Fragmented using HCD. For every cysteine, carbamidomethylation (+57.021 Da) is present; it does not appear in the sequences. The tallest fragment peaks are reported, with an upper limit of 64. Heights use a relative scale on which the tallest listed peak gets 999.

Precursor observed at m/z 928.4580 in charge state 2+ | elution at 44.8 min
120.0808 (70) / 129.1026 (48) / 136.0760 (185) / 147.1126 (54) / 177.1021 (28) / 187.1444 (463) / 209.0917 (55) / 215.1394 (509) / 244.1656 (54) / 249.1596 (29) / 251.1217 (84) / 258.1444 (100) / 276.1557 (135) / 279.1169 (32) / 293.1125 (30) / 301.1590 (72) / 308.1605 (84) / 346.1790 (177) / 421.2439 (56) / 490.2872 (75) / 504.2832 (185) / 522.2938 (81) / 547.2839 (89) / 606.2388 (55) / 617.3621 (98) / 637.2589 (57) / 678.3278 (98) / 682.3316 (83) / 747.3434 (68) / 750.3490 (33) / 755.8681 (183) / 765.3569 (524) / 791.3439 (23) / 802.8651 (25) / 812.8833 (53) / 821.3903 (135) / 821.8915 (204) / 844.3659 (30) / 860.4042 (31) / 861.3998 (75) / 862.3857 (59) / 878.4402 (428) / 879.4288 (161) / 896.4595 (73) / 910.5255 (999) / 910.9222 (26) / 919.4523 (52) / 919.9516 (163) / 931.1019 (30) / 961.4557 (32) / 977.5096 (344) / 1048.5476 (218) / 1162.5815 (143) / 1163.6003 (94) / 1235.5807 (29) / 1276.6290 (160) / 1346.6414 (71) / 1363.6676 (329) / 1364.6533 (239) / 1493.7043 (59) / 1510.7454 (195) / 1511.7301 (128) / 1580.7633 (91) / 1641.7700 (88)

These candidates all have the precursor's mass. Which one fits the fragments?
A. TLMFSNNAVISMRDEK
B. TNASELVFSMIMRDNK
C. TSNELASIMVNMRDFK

Select A (TLMFSNNAVISMRDEK).

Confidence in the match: very strong, 99%
Ions assigned: immonium F 120.08 | y_1-H2O 129.10 | y_1 147.11 | a_2 187.14 | b_2 215.14 | int(MF-CO) 251.12 | y_2-H2O 258.14 | y_2 276.16 | int(MF) 279.12 | b_3 346.18 | y_4 547.28 | y_5 678.33 | y_12++ 682.33 | y_6-H2O 747.34 | y_13++ 755.87 | y_6 765.36 | b_7-NH3 791.34 | y_14-NH3++ 812.88 | y_14++ 821.39 | y_14++ isotope 821.89 | b_8-H2O 861.40 | b_8-NH3 862.39 | y_7 878.44 | prec-H2O++ 919.45 | prec-NH3++ 919.95 | b_9-NH3 961.46 | y_8 977.51 | y_9 1048.55 | y_10 1162.58 | y_11 1276.63 | y_12-NH3 1346.64 | y_12 1363.67 | y_13-NH3 1493.70 | y_13 1510.75 | b_14 1580.76 | y_14 1641.77